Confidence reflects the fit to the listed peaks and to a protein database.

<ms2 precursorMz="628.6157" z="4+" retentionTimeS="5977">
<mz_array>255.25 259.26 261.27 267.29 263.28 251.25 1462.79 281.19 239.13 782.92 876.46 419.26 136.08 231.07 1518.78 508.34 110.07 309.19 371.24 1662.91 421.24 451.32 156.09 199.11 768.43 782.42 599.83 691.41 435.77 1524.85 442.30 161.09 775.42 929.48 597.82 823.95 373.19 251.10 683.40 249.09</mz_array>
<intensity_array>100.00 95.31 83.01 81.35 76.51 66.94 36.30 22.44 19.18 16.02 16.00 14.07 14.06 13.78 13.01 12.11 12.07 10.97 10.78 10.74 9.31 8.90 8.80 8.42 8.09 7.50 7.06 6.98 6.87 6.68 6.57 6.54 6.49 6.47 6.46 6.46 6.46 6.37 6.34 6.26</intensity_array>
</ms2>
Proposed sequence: (+304.21)-NPAPARPLPEDTVVIEGK(+304.21), 90%
Chemical formula: C100[13C]14H189N25[15N]4O33 | Calculated mass: 2510.4354 Da | Error: -0.7 ppm | Bonds covered: 6 of 17 | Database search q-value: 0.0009 | Observed mass: 2510.434 Da | Residues whose order the peaks leave open: P2-D11, V14-E16
What each peak is:
419.26 → b1
451.32 → y1
508.34 → y2
782.42 → b12++
1462.79 → b11
1662.91 → b13

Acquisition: The sample analysed here came from Cricetulus griseus. Enzyme used for proteolysis: trypsin. Data were collected on timsTOF Pro.